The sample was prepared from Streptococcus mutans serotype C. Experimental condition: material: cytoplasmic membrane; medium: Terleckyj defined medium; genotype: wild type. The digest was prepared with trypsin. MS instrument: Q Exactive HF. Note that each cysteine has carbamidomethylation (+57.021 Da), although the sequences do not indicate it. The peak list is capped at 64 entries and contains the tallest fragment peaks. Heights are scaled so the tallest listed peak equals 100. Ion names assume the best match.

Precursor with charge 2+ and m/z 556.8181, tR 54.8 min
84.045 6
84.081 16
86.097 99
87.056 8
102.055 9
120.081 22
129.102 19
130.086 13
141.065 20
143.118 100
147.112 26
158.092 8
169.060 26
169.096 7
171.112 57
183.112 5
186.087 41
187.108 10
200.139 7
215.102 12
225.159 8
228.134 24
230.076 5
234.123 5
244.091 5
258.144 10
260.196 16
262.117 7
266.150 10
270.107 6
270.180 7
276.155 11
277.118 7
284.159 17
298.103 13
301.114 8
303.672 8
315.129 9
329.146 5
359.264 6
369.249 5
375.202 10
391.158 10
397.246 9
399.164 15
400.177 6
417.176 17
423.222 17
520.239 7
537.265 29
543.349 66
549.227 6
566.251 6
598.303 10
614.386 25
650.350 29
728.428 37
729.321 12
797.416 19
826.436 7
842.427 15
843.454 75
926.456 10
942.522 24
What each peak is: 84.08 K-NH3 immonium, 86.10 L/I immonium, 87.06 N immonium, 129.10 y1-H2O, 130.09 y1-NH3, 143.12 a2, 147.11 y1, 158.09 internal NA-CO, 169.10 internal AP, 171.11 b2, 186.09 internal NA, 187.11 internal SV, 215.10 internal VD, 230.08 internal DN, 260.20 y2, 266.15 internal PSV-H2O, 270.18 b3, 284.16 internal PSV, 301.11 internal DNA, 329.15 internal VDN, 359.26 y3, 397.25 internal PSVL, 543.35 y5, 614.39 y6, 728.43 y7, 826.44 y8-NH3, 843.45 y8, 942.52 y9
Candidates:
1. GLVDNAPSVLK (0.99)
PTMs: none
Explained intensity: 63%
Bonds covered: 8 of 10
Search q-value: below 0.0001
From protein: Large ribosomal subunit protein bL12 (rplL, Q8DUG9)
Protein's organism: Streptococcus mutans